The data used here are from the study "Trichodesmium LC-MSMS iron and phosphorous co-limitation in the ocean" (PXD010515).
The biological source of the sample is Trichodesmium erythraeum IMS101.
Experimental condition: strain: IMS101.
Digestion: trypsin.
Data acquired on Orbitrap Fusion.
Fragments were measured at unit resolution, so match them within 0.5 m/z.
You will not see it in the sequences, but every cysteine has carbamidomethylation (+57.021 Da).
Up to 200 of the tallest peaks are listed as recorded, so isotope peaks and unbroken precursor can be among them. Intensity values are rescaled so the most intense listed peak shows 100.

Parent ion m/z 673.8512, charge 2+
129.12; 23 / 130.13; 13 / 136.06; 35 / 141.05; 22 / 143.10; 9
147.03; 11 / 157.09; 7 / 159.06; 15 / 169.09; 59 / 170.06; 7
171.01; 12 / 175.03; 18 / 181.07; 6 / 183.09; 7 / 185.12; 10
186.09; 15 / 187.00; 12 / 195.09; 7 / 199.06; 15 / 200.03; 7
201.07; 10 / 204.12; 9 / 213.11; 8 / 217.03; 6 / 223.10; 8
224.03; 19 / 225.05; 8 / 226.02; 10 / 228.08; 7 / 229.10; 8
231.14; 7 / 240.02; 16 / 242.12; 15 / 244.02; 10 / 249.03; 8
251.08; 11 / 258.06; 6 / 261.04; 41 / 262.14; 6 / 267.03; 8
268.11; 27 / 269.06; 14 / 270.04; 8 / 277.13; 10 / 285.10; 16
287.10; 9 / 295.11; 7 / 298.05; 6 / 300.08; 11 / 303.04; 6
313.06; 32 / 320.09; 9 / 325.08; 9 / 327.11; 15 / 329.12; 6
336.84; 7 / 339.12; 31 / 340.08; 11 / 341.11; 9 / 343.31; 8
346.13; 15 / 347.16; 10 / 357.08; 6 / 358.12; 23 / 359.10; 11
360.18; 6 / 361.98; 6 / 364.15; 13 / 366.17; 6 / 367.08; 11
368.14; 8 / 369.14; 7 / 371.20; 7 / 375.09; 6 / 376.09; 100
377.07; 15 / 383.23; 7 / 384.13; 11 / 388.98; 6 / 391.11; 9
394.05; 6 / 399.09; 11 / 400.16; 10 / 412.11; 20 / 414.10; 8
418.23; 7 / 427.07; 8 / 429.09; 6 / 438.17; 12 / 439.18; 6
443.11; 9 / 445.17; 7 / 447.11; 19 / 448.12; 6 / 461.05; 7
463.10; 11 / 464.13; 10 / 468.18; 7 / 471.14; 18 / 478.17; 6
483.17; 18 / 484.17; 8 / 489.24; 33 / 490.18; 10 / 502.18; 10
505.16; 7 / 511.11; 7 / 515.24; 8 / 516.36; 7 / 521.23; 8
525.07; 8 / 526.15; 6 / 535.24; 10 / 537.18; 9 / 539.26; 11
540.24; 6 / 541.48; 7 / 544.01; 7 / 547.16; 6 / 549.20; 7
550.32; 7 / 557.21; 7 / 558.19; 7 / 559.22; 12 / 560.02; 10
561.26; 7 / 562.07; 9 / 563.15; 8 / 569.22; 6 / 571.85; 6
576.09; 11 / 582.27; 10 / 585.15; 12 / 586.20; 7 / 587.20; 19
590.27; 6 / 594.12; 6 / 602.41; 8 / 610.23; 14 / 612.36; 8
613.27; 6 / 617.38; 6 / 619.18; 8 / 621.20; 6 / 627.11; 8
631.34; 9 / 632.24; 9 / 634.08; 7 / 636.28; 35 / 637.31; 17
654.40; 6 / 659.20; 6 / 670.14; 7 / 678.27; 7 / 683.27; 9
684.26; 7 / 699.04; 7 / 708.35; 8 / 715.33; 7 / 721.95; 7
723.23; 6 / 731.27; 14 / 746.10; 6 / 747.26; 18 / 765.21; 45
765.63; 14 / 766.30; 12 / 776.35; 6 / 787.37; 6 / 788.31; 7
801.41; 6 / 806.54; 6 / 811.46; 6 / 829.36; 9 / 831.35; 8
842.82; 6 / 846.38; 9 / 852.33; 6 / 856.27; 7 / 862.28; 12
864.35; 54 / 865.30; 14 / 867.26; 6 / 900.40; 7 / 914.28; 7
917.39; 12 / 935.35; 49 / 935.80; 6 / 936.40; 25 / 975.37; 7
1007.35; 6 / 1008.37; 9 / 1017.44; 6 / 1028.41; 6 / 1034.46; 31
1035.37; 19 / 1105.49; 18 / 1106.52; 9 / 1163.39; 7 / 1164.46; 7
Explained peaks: y1 147.03, y2 204.12, y3 261.04, y4 376.09, y5 489.24, y6 636.28, y7 765.21, y8 864.35, y9 935.35, y10 1034.46, y11 1105.49, b3 242.12, b4 313.06, b5 412.11, b6 483.17, b7 582.27, y3-17 244.02, y4-18 358.12, y5-18 471.14, y6-17 619.18, y7-18 747.26, y8-18 846.38, y9-18 917.39, y10-17 1017.44, b3-18 224.03, b4-18 295.11, b5-18 394.05, a4 285.10, a5 384.13, y4+i 377.07, y5+i 490.18, y6+i 637.31, y8+i 865.30, y10+i 1035.37, y11+i 1106.52
Best match: GSPAVAVEFLN(deam)GGK
Confidence in the match: almost certain
Calculated monoisotopic mass: 1345.6878 Da; Bonds covered: 11 of 13; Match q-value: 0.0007; Neutral mass: 1345.688 Da